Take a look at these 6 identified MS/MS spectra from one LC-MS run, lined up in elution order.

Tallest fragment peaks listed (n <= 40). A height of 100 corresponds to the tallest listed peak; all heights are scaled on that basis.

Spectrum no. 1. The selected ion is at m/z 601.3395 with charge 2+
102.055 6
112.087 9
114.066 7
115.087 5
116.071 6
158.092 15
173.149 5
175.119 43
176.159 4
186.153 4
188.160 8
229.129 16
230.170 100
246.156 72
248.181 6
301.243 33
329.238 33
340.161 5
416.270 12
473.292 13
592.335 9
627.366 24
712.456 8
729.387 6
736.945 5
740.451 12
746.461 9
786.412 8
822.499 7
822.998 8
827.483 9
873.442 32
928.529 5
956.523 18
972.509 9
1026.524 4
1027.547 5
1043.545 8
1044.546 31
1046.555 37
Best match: (tmt)-VSGPGLSEAR
Est. probability: 99%
Modifications: a TMT 6/10/11-plex tag on the N-terminus; Matched intensity: 74%; Backbone bonds with an ion: 8 of 9; From protein: Filamin A (flna, I3KN85)
Assigned peaks: 102.06 E immonium; 112.09 R-17 immonium; 158.09 y1-17; 175.12 y1; 229.13 y2-17; 230.17 intact tag; 246.16 y2; 301.24 a1; 329.24 b1; 416.27 b2; 473.29 b3; 592.34 precursor-18^2; 627.37 b5; 712.46 a6; 729.39 y7; 740.45 b6; 786.41 y8; 827.48 b7; 873.44 y9; 928.53 a8; 956.52 b8

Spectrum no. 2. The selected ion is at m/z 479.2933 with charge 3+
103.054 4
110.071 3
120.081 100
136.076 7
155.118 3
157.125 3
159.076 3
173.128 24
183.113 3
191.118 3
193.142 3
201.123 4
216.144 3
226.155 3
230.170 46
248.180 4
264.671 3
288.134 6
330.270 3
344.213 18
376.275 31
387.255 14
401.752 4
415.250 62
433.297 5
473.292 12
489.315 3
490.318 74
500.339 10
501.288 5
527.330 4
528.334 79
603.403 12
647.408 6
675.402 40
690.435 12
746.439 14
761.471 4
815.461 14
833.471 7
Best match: (tmt)-NALFASLNK(tmt)
Est. probability: 99%
Modifications: a TMT 6/10/11-plex tag on the N-terminus and a TMT 6/10/11-plex tag on K9; Matched intensity: 90%; Backbone bonds with an ion: 8 of 8; From protein: Adenylyl cyclase-associated protein (CAP1, I3K7S3)
Assigned peaks: 120.08 F immonium; 159.08 int. AS; 173.13 int. SL-28; 183.11 int. SL-18; 201.12 int. SL; 230.17 intact tag; 344.21 b1; 376.28 y1; 387.26 a2; 415.25 b2; 473.29 precursor-18^3; 490.32 y2; 500.34 a3; 528.33 b3; 603.40 y3; 647.41 a4; 675.40 b4; 690.44 y4; 746.44 b5; 761.47 y5; 815.46 b6-18; 833.47 b6

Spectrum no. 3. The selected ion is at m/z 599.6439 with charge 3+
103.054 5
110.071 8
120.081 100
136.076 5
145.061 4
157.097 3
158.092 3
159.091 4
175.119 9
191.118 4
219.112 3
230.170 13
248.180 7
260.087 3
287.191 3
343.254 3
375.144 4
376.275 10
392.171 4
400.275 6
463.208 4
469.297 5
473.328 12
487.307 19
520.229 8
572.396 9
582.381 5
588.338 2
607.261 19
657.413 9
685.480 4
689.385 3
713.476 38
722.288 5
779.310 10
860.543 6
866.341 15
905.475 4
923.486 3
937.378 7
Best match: (tmt)-GISLLFASGDSGAGC(cam)R
Est. probability: 99%
Modifications: a TMT 6/10/11-plex tag on the N-terminus and carbamidomethylation on C15; Matched intensity: 78%; Backbone bonds with an ion: 13 of 15; From protein: Tripeptidyl-peptidase 1 (TPP1, A0A669D741)
Assigned peaks: 120.08 F immonium; 145.06 int. SG; 158.09 y1-17; 175.12 y1; 191.12 int. FA-28; 219.11 int. FA; 230.17 intact tag; 260.09 int. SGD; 287.19 b1; 375.14 y3-17; 392.17 y3; 400.28 b2; 463.21 y4; 469.30 b3-18; 487.31 b3; 520.23 y5; 582.38 b4-18; 607.26 y6; 685.48 a5; 713.48 b5; 722.29 y7; 779.31 y8; 860.54 b6; 866.34 y9; 937.38 y10

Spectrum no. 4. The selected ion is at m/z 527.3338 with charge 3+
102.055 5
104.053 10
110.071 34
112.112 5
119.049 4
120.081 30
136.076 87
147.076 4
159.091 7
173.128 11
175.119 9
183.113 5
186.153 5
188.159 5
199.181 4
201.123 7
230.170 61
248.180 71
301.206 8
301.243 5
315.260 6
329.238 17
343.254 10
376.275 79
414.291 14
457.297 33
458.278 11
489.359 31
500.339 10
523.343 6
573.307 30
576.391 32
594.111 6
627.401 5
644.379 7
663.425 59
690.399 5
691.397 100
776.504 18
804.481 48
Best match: (tmt)-VQAYIISSLK(tmt)
Est. probability: 99%
Modifications: a TMT 6/10/11-plex tag on the N-terminus and a TMT 6/10/11-plex tag on K10; Matched intensity: 67%; Backbone bonds with an ion: 8 of 9; From protein: EH domain-containing protein 1 (EHD1, I3JCP4)
Assigned peaks: 136.08 Y immonium; 173.13 int. IS-28; 183.11 int. IS-18; 201.12 int. IS; 230.17 intact tag; 301.24 a1; 329.24 b1; 376.28 y1; 457.30 b2; 489.36 y2; 500.34 a3; 576.39 y3; 663.43 y4; 691.40 b4; 776.50 y5; 804.48 b5

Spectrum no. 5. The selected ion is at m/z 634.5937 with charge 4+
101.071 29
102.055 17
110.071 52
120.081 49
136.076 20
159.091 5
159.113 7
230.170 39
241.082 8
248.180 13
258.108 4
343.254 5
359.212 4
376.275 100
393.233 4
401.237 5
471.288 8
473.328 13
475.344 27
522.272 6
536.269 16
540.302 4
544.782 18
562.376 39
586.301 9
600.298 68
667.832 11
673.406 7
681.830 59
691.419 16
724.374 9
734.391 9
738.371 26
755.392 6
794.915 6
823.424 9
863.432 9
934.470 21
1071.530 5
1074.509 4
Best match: (tmt)-ELFDEAHQYILGAQESVK(tmt)
Est. probability: 99%
Modifications: a TMT 6/10/11-plex tag on the N-terminus and a TMT 6/10/11-plex tag on K18; Matched intensity: 83%; Backbone bonds with an ion: 14 of 17; From protein: glutathione transferase (ddt, I3KP17)
Assigned peaks: 101.07 Q immonium; 102.06 E immonium; 110.07 H immonium; 120.08 F immonium; 136.08 Y immonium; 230.17 intact tag; 258.11 int. QE; 359.21 b1; 376.28 y1; 401.24 y5-18^2; 475.34 y2; 536.27 b7^2; 562.38 y3; 600.30 b8^2; 673.41 y4-18; 681.83 b9^2; 691.42 y4; 734.39 b4; 738.37 b10^2; 794.92 b11^2; 823.42 b12^2; 863.43 b5; 934.47 b6; 1071.53 b7

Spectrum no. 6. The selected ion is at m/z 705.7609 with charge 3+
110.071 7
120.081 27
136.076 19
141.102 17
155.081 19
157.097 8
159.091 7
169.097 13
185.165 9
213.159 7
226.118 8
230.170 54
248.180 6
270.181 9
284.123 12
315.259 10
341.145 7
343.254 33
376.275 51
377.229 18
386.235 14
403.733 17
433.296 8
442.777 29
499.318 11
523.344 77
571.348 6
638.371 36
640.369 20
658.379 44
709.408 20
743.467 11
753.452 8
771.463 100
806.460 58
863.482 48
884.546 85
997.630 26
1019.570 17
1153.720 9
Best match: (tmt)-LPMSIIIVGVGPADFK(tmt)
Est. probability: 99%
Modifications: a TMT 6/10/11-plex tag on the N-terminus and a TMT 6/10/11-plex tag on K16; Matched intensity: 88%; Backbone bonds with an ion: 14 of 15; From protein: Copine-3 (CPNE1, A0A669BJ73)
Assigned peaks: 120.08 F immonium; 141.10 int. PA-28; 155.08 int. GP; 157.10 int. VG; 169.10 int. PA; 185.17 int. IV-28; 213.16 int. IV; 226.12 int. GPA; 230.17 intact tag; 270.18 int. IVG; 284.12 int. PAD; 315.26 a1; 341.15 int. GPAD; 343.25 b1; 376.28 y1; 403.73 y5^2; 523.34 y2; 571.35 b3; 638.37 y3; 640.37 b4-18; 658.38 b4; 709.41 y4; 743.47 a5; 753.45 b5-18; 771.46 b5; 806.46 y5; 863.48 y6; 884.55 b6; 997.63 b7; 1019.57 y8; 1153.72 b9

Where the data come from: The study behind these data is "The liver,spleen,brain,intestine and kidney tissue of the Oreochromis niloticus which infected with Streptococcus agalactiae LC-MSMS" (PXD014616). The sample was taken from Oreochromis niloticus niloticus. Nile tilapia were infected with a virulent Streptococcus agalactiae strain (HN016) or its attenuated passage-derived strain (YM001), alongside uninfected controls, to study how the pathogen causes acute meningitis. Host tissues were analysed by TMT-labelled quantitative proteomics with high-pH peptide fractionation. Recorded for this sample: fraction: 10. Proteins were subjected to digestion with trypsin. Which instrument and fragmentation? Q Exactive and HCD.